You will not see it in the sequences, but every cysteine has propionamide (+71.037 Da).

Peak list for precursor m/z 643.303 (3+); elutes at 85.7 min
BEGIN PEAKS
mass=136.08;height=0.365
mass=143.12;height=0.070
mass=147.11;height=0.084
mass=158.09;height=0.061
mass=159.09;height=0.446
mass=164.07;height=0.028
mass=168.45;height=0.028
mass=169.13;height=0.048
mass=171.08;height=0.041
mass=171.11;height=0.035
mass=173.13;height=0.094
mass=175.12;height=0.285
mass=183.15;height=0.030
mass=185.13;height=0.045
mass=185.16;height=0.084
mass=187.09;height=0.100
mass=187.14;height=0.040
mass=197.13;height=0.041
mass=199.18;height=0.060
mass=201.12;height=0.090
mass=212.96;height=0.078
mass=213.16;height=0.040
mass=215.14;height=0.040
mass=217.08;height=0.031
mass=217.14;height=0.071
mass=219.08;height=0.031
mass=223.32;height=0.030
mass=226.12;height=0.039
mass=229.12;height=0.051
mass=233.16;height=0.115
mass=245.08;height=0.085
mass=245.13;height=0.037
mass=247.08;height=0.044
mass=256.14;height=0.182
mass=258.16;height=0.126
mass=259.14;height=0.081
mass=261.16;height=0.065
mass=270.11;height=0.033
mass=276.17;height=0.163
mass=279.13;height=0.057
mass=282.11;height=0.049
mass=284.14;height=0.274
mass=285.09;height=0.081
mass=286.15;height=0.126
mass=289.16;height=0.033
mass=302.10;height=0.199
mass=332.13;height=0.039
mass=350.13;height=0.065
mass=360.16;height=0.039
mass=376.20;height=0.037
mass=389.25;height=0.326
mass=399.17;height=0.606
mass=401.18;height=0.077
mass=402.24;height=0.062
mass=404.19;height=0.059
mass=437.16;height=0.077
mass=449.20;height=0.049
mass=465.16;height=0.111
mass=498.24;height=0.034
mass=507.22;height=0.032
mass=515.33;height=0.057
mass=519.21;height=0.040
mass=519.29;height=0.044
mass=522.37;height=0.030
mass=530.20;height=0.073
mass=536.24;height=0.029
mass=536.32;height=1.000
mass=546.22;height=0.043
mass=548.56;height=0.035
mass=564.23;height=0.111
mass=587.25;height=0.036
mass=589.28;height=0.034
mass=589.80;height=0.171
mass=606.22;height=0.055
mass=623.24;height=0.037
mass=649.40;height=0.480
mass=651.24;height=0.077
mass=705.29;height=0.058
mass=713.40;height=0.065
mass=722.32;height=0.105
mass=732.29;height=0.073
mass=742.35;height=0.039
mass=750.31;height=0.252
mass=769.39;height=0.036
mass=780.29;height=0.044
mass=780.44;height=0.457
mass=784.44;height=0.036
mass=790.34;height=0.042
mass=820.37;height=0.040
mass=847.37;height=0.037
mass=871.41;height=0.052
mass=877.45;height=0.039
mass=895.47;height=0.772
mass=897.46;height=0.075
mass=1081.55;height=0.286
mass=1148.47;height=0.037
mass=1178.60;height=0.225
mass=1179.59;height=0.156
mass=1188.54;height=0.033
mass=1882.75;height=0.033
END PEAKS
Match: VWDEGYPWDMLFITR
Probability correct: 0.90
Formula: C92H126N20O24S
Protein's organism: Bos taurus
Order not shown by the fragments: V1-W2, E4-G5
Peak assignments: 175.12 y1 | 276.17 y2 | 389.25 y3 | 536.32 y4 | 649.40 y5 | 780.44 y6 | 895.47 y7 | 1081.55 y8 | 1178.60 y9 | 589.80 y9 2+ | 286.15 b2 | 401.18 b3 | 587.25 b5 | 750.31 b6 | 847.37 b7 | 1148.47 b9 | 158.09 y1-NH3 | 259.14 y2-NH3 | 519.29 y4-NH3 | 732.29 b6-H2O | 258.16 a2 | 722.32 a6 | 187.14 internal IT-CO | 197.13 internal IT-H2O | 215.14 internal IT | 217.08 internal DE-CO | 217.14 internal ML-CO | 219.08 internal DM-CO | 233.16 internal LF-CO | 245.08 internal DE | 245.13 internal ML | 247.08 internal DM | 256.14 internal PW-CO | 261.16 internal LF | 284.14 internal PW | 302.10 internal DEG | 332.13 internal EGY-H2O | 350.13 internal EGY | 360.16 internal DML | 399.17 internal PWD | 465.16 internal DEGY | 530.20 internal PWDM | 136.08 imm. Y | 159.09 imm. W

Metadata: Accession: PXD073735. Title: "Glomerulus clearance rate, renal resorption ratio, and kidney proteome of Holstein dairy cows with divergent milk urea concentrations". Taxonomy: Bos taurus. The protease used was trypsin. The instrument used was Q Exactive HF.